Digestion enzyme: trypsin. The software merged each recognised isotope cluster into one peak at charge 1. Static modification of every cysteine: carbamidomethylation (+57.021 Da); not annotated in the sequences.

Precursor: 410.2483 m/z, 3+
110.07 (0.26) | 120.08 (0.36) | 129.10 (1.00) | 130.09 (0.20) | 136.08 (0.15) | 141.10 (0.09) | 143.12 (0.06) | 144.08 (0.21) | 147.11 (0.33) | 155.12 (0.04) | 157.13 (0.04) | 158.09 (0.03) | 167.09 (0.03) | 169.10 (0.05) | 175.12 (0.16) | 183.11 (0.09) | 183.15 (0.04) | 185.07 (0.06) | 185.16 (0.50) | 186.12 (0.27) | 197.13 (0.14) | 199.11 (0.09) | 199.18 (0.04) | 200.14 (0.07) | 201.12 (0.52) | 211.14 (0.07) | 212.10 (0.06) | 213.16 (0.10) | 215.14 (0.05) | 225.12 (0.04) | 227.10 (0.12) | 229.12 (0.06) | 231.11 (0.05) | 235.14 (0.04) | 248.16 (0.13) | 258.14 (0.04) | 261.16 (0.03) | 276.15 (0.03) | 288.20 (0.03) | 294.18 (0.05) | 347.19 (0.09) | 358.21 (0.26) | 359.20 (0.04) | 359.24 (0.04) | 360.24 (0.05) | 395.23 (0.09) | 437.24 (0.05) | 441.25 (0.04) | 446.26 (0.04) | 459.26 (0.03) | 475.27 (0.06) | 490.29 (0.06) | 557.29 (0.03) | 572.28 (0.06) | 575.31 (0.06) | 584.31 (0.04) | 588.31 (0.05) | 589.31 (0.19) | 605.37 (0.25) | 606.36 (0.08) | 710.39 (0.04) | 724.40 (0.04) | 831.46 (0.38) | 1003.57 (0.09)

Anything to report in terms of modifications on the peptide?
No.

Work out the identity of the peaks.
147.11 is y1+ +K, 248.16 is y2+ +T, 395.23 is y3+ +F, 605.37 is y5+ +PL, 831.46 is y7+ +PE, 213.16 is b2+ +VI, 129.10 is y1-H2O+, 130.09 is y1-NH3+, 294.18 is y5-H2O++, 606.36 is b6-H2O+, 185.16 is a2+, 437.24 is int PEPL, 459.26 is int PLFT, 584.31 is int PEPLF, 120.08 is immonium F

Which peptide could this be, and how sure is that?
1. VIGKPEPLFTK | 0.99

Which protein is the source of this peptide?
Methionine--tRNA ligase, cytoplasmic (LOC118279867, A0A9R0E3E4, Spodoptera frugiperda), residues 791 to 801; number of other genes with the same peptide: 1.

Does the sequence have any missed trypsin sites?
No missed sites.

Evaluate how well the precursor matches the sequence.
Taking 410.2482 as the calculated m/z, the error equals +0.3 ppm.